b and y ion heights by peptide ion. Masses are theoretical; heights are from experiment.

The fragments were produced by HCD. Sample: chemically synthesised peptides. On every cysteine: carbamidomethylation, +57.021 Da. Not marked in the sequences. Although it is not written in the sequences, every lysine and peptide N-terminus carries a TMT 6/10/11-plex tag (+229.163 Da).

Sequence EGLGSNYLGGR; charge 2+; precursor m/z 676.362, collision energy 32
175.1190   100 <y1>
359.2128   93 <b1>
416.2343   57 <b2>
529.3184   49 <b3>
586.3398   46 <b4>
673.3718   46 <b5>
289.1619   34 <y3>
402.2459   27 <y4>
565.3093   23 <y5>
232.1404   15 <y2>
679.3522   14 <y6>

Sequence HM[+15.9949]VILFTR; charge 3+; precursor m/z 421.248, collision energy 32
536.3191   100 <y4>
257.6359   95 <b2^2>
367.2291   73 <b1>
649.4032   50 <y5>
423.2350   41 <y3>
514.2645   35 <b2>
307.1701   27 <b3^2>
175.1190   26 <y1>
613.3329   23 <b3>
184.1182   14 <b1^2>
748.4716   13 <y6>
276.1666   9 <y2>
726.4170   4 <b4>
363.7121   3 <b4^2>
493.7884   1 <b6^2>

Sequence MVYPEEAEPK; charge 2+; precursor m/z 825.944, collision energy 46
361.2107   100 <b1>
473.3285   52 <y2>
460.2791   44 <b2>
623.3424   16 <b3>
376.2757   15 <y1>
849.4378   3 <b5>
602.3711   2 <y3>
673.4082   2 <y4>
978.4804   2 <b6>
802.4508   1 <y5>
1028.5461   1 <y7>

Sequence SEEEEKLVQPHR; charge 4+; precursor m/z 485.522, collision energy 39
595.8189   100 <b6^2>
409.2306   65 <y3>
175.1190   51 <y1>
575.2874   46 <b3>
446.2448   38 <b2>
704.3300   36 <b4>
833.3726   21 <b5>
652.3609   19 <b7^2>
312.1779   16 <y2>
537.2892   16 <y4>
317.2022   14 <b1>
636.3576   14 <y5>
205.1190   4 <y3^2>
749.4417   4 <y6>
553.8535   3 <y7^2>
618.3747   2 <y8^2>
701.8951   2 <b8^2>
156.5926   1 <y2^2>

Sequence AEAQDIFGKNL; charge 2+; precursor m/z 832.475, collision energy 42
744.3726   100 <b5>
430.2499   51 <b2>
301.2073   32 <b1>
501.2870   24 <b3>
660.4242   22 <y4>
807.4926   21 <y5>
857.4566   20 <b6>
629.3456   17 <b4>
920.5767   11 <y6>
1004.5250   10 <b7>
603.4027   8 <y3>
518.3054   5 <y7^2>
1061.5465   5 <b8>
709.9058   4 <b9^2>
766.9273   4 <b10^2>
1035.6036   4 <y7>
1234.6993   3 <y9>
1163.6622   2 <y8>
1363.7419   2 <y10>

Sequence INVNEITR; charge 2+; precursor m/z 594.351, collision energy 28
175.1190   100 <y1>
799.4511   86 <b5>
389.2507   71 <y3>
343.2543   67 <b1>
845.4476   55 <y7>
912.5352   40 <b6>
1013.5829   37 <b7>
556.3656   24 <b3>
457.2972   21 <b2>
670.4086   20 <b4>
632.3362   14 <y5>
731.4046   10 <y6>
276.1666   9 <y2>

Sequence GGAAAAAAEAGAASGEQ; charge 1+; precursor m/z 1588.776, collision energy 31
899.4784   100 <b9>
699.3987   84 <b7>
628.3616   80 <b6>
770.4358   67 <b8>
970.5155   63 <b10>
557.3245   61 <b5>
1098.5741   56 <b12>
1027.5370   47 <b11>
486.2874   41 <b4>
1169.6112   38 <b13>
1442.7073   23 <b16>
415.2502   19 <b3>
1256.6432   13 <b14>
344.2131   8 <b2>
287.1917   5 <b1>
420.1725   5 <y4>
619.2682   4 <y7>
690.3053   4 <y8>
1313.6647   4 <b15>
147.0764   3 <y1>
333.1405   2 <y3>
562.2467   2 <y6>
819.3479   2 <y9>

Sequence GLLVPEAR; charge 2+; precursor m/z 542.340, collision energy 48
513.3598   100 <b3>
246.1561   94 <y2>
400.2757   91 <b2>
175.1190   64 <y1>
287.1917   34 <b1>
612.4282   32 <b4>
472.2514   23 <y4>
571.3198   5 <y5>
684.4039   4 <y6>
797.4880   2 <y7>
838.5236   2 <b6>
375.1987   1 <y3>

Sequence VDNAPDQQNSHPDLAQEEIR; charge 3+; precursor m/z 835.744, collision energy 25
1070.5476   100 <y9>
718.3418   50 <b11^2>
824.3817   40 <b13^2>
704.8444   30 <y12^2>
841.4253   30 <b6>
288.2030   20 <y2>
444.2656   20 <b2>
629.3456   20 <b4>
832.9030   20 <y14^2>
1109.5142   20 <b18^2>
604.3069   10 <y10^2>
858.4680   10 <y7>
1031.4829   10 <y18^2>
1298.6174   10 <b10>

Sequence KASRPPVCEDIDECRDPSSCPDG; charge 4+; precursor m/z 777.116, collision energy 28
940.1156   100 <b20^3>
288.1190   91 <y3>
886.7720   27 <b19^3>
796.3998   24 <b16^3>
533.6290   14 <b10^3>
857.7614   12 <b18^3>
448.1497   10 <y4>
609.6660   10 <b12^3>
758.0575   6 <b15^3>
799.9399   6 <b10^2>
913.9954   6 <b12^2>
652.6802   5 <b13^3>
719.2665   5 <y7>
571.3237   4 <b11^3>
978.5167   3 <b13^2>
828.7507   2 <b17^3>
856.4819   2 <b11^2>
191.0663   1 <y2>
451.3028   1 <b4^2>
495.2867   1 <b9^3>
535.1817   1 <y5>

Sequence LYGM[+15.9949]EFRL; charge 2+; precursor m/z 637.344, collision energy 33
435.2714   100 <y3>
343.2543   54 <b1>
839.4171   37 <b5>
563.3391   28 <b3>
506.3176   27 <b2>
571.7969   15 <b7^2>
931.4342   15 <y7>
710.3745   13 <b4>
564.3140   10 <y4>
768.3709   8 <y6>
986.4855   7 <b6>
132.1019   6 <y1>
288.2030   3 <y2>